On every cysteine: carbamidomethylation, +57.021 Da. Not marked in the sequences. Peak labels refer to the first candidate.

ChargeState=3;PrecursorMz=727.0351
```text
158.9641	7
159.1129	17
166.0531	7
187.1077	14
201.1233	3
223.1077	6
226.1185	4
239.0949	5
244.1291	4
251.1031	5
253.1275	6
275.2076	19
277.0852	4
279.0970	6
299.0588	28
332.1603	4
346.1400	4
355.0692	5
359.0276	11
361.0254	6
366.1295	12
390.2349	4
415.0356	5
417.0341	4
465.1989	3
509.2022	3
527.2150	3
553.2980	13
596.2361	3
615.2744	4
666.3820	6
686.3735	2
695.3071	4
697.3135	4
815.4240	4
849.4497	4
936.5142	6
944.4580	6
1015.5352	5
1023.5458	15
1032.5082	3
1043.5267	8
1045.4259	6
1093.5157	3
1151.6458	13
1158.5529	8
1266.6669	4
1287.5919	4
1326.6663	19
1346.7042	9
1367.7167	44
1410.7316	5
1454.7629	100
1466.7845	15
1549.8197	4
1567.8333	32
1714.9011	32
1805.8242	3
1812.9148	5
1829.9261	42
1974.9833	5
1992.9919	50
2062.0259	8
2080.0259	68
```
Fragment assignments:
y2	275.2076
y3	390.2349
y4	553.2980
y5	666.3820
y8	936.5142
y9	1023.5458
y10	1151.6458
y11	1266.6669
y12	1367.7167
y13	1466.7845
y14	1567.8333
y15	1714.9011
y16	1829.9261
y17	1992.9919
y18	2080.0259
b2	187.1077
b4	465.1989
y14-H2O	1549.8197
y16-NH3	1812.9148
y17-H2O	1974.9833
y18-H2O	2062.0259
b3-H2O	332.1603
b6-H2O	695.3071
a2	159.1129
int TV	201.1233
int SY-CO	223.1077
int DK	244.1291
int SY	251.1031
int YD	279.0970
int SYD	366.1295
int YDFT	527.2150
Candidate: VSYDFTVTDKSGNVIYDKK
Certainty: very strong, 99%
Calculated monoisotopic mass: 2178.0845 Da
Precursor error: -0.5 ppm
Matched intensity: 61%
Cleavages seen: 15 of 18
Taxon: Nitrososphaera viennensis
Order taken from the database: G12-V14

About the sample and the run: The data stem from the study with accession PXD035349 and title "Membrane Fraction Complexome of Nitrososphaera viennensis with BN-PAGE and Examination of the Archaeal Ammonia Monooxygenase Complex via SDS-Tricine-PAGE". In terms of species, the sample is from Nitrososphaera viennensis EN76. Membrane fractions were isolated by ultracentrifugation, solubilised with DDM and separated by 3-12% BN-PAGE or 15% SDS-Tricine-PAGE. Gel bands were reduced, alkylated and digested with trypsin, chymotrypsin or GluC, then desalted on C18 StageTips. Analysis by nanoLC-MS/MS on a Q Exactive HF-X with HCD. Proteins were cut into peptides with trypsin. The software merged each recognised isotope cluster into one peak at charge 1.